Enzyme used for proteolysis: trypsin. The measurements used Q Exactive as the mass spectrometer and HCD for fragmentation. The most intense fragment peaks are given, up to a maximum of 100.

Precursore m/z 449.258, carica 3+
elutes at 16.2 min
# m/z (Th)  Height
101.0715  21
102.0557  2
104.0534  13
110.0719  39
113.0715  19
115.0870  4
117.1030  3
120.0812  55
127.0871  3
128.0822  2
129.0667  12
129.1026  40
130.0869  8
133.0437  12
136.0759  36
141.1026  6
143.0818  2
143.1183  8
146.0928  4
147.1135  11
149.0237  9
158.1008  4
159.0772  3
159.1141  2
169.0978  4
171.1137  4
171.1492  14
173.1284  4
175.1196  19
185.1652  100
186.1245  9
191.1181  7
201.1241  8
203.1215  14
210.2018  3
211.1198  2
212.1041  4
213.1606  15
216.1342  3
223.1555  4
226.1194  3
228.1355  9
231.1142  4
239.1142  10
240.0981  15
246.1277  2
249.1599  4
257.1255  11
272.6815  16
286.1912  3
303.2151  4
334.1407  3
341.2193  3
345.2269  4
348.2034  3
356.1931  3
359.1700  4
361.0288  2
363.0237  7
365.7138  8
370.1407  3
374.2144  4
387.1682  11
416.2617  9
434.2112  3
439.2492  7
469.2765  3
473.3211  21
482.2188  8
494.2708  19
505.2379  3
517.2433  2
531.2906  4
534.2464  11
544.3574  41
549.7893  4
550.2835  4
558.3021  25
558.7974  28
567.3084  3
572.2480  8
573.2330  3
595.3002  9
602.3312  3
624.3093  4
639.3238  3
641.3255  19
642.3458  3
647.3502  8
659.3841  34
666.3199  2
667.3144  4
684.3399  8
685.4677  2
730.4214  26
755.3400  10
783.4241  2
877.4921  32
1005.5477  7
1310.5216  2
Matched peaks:
m/z 147.1135: y_1+
m/z 303.2151: y_2+
m/z 473.3211: y_4+
m/z 544.3574: y_5+
m/z 272.6815: y_5++
m/z 659.3841: y_6+
m/z 730.4214: y_7+
m/z 365.7138: y_7++
m/z 877.4921: y_8+
m/z 439.2492: y_8++
m/z 1005.5477: y_9+
m/z 567.3084: y_10++
m/z 213.1606: b_2+
m/z 341.2193: b_3+
m/z 469.2765: b_4+
m/z 129.1026: y_1-H2O+
m/z 130.0869: y_1-NH3+
m/z 286.1912: y_2-NH3+
m/z 494.2708: y_9-H2O++
m/z 558.3021: y_10-H2O++
m/z 558.7974: y_10-NH3++
m/z 185.1652: a_2+
m/z 129.0667: int. AG
m/z 143.1183: int. GI-CO
m/z 171.1137: int. GI
m/z 228.1355: int. VQ
m/z 257.1255: int. QQ
m/z 334.1407: int. FAD
m/z 356.1931: int. VQQ
m/z 101.0715: Q immonium
m/z 120.0812: F immonium
Match: LVQQFADAGIRK, high, 99%
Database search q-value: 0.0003 | Stretches of unproven order: L1-V2, G9-I10